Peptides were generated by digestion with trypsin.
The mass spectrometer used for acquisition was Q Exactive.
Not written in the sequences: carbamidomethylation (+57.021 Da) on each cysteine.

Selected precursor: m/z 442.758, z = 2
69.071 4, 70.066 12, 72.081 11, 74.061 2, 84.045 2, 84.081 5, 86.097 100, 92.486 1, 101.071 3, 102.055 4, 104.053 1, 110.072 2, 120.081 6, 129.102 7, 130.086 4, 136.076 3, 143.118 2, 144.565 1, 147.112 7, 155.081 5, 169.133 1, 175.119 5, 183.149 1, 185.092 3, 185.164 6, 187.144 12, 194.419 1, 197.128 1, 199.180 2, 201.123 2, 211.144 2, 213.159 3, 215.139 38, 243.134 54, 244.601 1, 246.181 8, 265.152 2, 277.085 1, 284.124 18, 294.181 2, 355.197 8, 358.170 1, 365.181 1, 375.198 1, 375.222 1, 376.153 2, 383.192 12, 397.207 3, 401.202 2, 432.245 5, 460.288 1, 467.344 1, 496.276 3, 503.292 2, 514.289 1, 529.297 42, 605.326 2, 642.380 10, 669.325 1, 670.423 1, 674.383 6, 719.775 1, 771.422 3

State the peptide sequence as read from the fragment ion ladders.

At charge 2+, a precursor m/z of 442.758 gives a neutral mass of 883.501 Da.

y ions read from the C-terminal end; the starting point is water plus a proton (19.018):
y1 147.112: +128.094 = K
y2 246.181: +99.069 = V
y3 375.222: +129.041 = E
y4 432.245: +57.023 = G
y5 529.297: +97.052 = P
y6 642.380: +113.083 = L/I
y7 771.422: +129.042 = E
The gap from the last y ion to the whole peptide (MH+) is 113.09, which corresponds to L/I

The peptide comes out as IEIPGEVK, calculated mass 883.501 Da. The ladders do not distinguish L from I.

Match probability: 0.99
Interpreted peaks:
147.112,y1
246.181,y2
375.222,y3
432.245,y4
529.297,y5
265.152,y5++
642.380,y6
771.422,y7
243.134,b2
129.102,y1-H2O
130.086,y1-NH3
215.139,a2
155.081,int. PG
183.149,int. IP-CO
211.144,int. IP
284.124,int. PGE
383.192,int. PGEV
397.207,int. EIPG
70.066,P immonium
72.081,V immonium
84.045,E-H2O immonium
84.081,K-NH3 immonium
86.097,L/I immonium
102.055,E immonium